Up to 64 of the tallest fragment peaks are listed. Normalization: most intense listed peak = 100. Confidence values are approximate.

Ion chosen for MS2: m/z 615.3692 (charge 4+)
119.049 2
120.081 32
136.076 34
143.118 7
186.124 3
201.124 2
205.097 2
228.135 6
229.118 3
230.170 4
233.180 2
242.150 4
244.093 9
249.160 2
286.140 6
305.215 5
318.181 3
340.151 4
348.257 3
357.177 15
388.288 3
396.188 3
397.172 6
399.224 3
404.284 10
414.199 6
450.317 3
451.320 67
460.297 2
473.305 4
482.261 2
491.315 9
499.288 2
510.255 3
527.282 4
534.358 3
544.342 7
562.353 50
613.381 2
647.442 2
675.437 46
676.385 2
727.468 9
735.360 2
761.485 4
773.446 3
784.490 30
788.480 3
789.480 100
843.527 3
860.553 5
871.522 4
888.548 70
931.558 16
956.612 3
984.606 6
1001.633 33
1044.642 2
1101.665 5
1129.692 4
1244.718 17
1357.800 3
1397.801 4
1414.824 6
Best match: [+304.2071]-VSALNVLQDLGLFGLYK[+304.2071]
Estimated confidence: 99%
Other candidates: -
PTMs: a TMTpro tag on the N-terminus and a TMTpro tag on K17 | Backbone bonds with an ion: 15 of 16 | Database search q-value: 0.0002 | Organism: Rattus norvegicus | Order taken from the database: L15-Y16
Fragment matches: 789.480 b5; 888.548 b6; 451.320 y1; 562.353 b3; 675.437 b4; 136.076 imm Y; 1001.633 b7; 120.081 imm F; 784.490 y4; 1244.718 b9; 931.558 y5; 357.177 LQD internal; 404.284 b1; 491.315 b2; 727.468 y3; 244.093 QD internal; 544.342 b3-H2O; 286.140 DLG internal; 1414.824 b11; 984.606 b7-NH3; 228.135 LN internal; 414.199 QDLG internal; 1101.665 y7; 305.215 whole tag; 860.553 a6; 1397.801 b11-NH3; 242.150 LQ internal; 871.522 b6-NH3; 761.485 a5; 473.305 b2-H2O; 1129.692 b8; 318.181 GLF internal; 534.358 a3; 399.224 DLGL internal; 1357.800 b10; 229.118 DL internal; 205.097 FG internal; 201.124 DL-CO internal; 647.442 a4; 1044.642 y6

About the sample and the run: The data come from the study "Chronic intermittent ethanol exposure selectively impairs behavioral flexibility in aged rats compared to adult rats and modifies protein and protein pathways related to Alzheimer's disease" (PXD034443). Species sampled: Rattus norvegicus. The sample: material: hippocampus; time: young adult (8 weeks old at start); tmt mix: ethanol gavage and water gavage rats; fraction: 3. Peptides were generated by digestion with trypsin. Spectra from Q Exactive HF.